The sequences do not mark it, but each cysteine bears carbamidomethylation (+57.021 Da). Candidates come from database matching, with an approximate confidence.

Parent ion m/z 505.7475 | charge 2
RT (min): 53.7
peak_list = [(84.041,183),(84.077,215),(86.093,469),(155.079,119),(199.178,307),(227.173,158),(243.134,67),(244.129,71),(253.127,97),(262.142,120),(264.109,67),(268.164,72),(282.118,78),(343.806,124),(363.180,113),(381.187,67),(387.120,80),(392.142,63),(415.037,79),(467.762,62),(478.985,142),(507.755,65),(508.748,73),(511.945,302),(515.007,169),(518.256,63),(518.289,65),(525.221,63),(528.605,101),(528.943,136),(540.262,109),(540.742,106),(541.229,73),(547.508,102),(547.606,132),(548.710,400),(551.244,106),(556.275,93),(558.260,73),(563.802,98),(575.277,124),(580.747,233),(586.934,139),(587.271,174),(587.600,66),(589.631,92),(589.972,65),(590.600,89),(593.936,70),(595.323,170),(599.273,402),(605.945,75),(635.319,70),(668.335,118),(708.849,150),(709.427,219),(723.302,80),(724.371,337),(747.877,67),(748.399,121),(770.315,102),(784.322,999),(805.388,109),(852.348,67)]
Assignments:
784.322 y6
199.178 a2
227.173 b2
262.142 y2
244.129 y2-H2O
Call: LIFEDMDK (good, 85%)
Modifications: none
Elemental formula: C45H71N9O15S
Calculated monoisotopic mass: 1009.4790 Da
Mass error: +1.4 ppm
From protein: Electron transfer flavoprotein subunit beta (CPM_1873, A0A1N5WPW0)
Species: Cuniculiplasma divulgatum
Neutral mass: 1009.480 Da

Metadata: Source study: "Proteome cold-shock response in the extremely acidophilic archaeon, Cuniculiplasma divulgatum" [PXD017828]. The biological source of the sample is Cuniculiplasma divulgatum. Recorded for this sample: strain: S5 (JCM 30642T); material: cells; medium: modified DSMZ medium 88. Digestion of the proteins employed trypsin.